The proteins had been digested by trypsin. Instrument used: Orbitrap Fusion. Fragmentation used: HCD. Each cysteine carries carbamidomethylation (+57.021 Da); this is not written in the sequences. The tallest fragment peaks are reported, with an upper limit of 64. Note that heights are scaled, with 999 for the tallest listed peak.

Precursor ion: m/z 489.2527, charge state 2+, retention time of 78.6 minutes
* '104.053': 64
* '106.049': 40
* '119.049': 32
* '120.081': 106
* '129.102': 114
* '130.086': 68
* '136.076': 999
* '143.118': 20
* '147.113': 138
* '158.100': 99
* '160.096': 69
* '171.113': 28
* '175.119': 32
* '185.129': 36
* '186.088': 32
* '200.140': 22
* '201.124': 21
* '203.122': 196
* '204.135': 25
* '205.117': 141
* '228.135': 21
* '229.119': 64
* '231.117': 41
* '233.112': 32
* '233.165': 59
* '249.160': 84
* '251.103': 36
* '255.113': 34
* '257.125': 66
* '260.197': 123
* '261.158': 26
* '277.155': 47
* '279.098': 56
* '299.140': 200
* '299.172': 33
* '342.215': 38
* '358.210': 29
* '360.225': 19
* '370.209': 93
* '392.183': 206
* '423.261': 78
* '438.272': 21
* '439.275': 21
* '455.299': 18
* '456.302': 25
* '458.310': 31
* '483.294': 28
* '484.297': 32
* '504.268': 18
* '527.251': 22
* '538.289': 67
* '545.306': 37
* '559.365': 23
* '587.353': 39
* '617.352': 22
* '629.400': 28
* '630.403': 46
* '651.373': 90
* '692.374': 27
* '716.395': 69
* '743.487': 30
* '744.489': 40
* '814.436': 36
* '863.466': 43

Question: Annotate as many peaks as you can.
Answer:
147.113	y1
260.197	y2
423.261	y3
538.289	y4
651.373	y5
814.436	y6
129.102	y1-H2O
130.086	y1-NH3
299.140	a2
201.124	internal-ID-CO
229.119	internal-ID
249.160	internal-YI-CO
251.103	internal-DY-CO
277.155	internal-YI
279.098	internal-DY
392.183	internal-YID
136.076	immonium Y

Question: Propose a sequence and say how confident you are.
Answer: YYIDYLK
Posterior probability: 0.99

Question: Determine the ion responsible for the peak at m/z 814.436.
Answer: m/z 814.436: y6, the last 6 residues (YIDYLK), charge 1+.

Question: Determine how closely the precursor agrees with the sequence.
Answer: The m/z should be 489.2526 in theory, so the error is +0.3 ppm.

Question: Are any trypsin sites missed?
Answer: Zero missed sites.